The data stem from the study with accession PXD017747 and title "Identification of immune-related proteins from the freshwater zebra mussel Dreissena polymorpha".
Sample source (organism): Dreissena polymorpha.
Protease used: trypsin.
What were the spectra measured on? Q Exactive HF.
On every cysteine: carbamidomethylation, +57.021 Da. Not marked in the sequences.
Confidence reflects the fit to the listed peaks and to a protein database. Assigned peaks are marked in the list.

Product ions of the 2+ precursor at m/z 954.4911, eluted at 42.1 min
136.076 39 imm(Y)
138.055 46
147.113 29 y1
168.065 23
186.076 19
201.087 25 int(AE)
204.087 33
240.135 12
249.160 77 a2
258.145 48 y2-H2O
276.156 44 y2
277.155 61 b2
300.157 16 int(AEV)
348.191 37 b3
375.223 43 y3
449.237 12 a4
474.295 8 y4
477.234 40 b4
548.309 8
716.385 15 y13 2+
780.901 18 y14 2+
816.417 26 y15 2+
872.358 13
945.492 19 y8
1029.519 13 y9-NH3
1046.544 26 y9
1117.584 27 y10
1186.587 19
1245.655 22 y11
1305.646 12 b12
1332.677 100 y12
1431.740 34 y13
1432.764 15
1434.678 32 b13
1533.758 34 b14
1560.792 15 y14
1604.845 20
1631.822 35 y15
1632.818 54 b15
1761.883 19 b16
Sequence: YLAEVSQATARDEVVEK (prob. 0.99)
Mods: none
Calculated monoisotopic mass: 1906.9636 Da
Error: +2.1 ppm
Share of listed intensity explained: 83%
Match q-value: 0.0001
Organism: Dreissena polymorpha
Precursor neutral mass: 1906.968 Da